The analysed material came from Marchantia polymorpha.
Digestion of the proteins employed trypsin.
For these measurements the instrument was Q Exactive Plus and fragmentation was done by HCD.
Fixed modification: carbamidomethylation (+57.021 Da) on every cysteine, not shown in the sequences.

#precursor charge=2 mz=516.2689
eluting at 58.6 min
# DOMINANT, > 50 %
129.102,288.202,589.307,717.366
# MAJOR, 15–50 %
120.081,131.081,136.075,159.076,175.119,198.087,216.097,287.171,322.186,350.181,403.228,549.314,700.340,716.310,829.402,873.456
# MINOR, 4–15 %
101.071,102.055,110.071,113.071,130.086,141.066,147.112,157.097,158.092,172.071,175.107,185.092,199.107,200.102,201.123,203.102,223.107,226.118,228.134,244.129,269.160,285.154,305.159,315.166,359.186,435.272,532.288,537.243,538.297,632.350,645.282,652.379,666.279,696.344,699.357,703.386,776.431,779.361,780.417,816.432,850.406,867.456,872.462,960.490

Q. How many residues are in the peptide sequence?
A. Peptide length = 9 residues.

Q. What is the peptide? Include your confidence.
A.
1. ASGVQWDLR (99%)

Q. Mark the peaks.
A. 101.07 imm. Q | 129.10 internal GV-CO | 131.08 a2 | 141.07 b2-H2O | 157.10 internal GV | 158.09 y1-NH3 | 159.08 b2 | 175.12 y1 | 198.09 b3-H2O | 216.10 b3 | 226.12 internal SGV-H2O | 228.13 internal VQ | 244.13 internal SGV | 285.15 internal GVQ | 287.17 a4 | 288.20 y2 | 315.17 b4 | 350.18 y5-H2O++ | 359.19 y5++ | 403.23 y3 | 589.31 y4 | 699.36 y5-H2O | 700.34 y5-NH3 | 717.37 y5 | 816.43 y6 | 873.46 y7 | 960.49 y8

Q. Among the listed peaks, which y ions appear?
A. y1, y2, y3, y4, y5, y6, y7 and y8.

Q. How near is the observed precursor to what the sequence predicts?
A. The calculated m/z comes out at 516.2671, for an error of +3.5 ppm.

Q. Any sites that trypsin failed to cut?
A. Missed sites: 0.

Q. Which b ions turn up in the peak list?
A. b2, b3 and b4.